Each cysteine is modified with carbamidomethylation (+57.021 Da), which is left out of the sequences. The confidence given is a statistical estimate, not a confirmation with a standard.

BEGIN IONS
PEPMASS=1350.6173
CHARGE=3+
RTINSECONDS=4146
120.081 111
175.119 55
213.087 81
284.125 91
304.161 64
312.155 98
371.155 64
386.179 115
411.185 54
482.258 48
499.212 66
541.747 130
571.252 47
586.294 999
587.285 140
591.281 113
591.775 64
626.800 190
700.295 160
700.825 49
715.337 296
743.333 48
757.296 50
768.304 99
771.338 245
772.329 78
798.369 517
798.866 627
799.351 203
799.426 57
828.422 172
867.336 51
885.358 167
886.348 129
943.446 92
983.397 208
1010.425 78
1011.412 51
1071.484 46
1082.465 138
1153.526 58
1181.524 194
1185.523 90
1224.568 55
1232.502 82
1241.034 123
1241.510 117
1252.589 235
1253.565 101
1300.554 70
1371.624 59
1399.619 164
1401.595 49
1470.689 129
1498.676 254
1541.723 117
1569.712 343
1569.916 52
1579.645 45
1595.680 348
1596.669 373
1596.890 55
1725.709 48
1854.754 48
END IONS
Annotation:
y(1) 175.119
y(2) 304.161
y(5) 586.294
y(6) 715.337
y(7) 828.422
y(8) 943.446
y(13) 1498.676
y(14)(2+) 798.369
y(22)(2+) 1241.034
y(25)(2+) 1399.619
b(4) 386.179
b(6) 571.252
b(7) 700.295
b(8) 771.338
b(11)(2+) 541.747
b(12)(2+) 591.281
b(13) 1252.589
b(13)(2+) 626.800
internal PD 213.087
internal APD 284.125
internal PDV 312.155
internal PGES 371.155
internal PPTD 411.185
internal PDVVA 482.258
internal PGESQ 499.212
imm(F) 120.081
y(14)(2+) M+1 798.866
Candidates:
  GRGDGQEAPDVVAFVAPGESQQ[Deamidated]EEPPTDNQDIEPGQER [35%]
  GRGDGQEAPDVVAFVAPGESQ[Deamidated]QEEPPTDNQDIEPGQER [35%]
  GRGDGQEAPDVVAFVAPGESQQEEPPTDNQDIEPGQER picked at isotope +1 [15%]
Protein match: P antigen family member 4 (PAGE4, O60829) | Protein's organism: Homo sapiens | Measured neutral mass: 4048.830 Da

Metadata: Sample species: Homo sapiens. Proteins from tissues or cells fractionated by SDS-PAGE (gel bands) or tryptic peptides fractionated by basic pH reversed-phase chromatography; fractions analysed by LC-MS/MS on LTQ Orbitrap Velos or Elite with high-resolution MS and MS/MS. Sample conditions: clinical group: histologically normal; time: fetal; material: placenta; extract: basic reversed-phase peptide fractionation; method: basic reversed-phase fractionation, LTQ Orbitrap Elite; fraction: 23. The sample was digested using trypsin. Note that fragmentation was by HCD.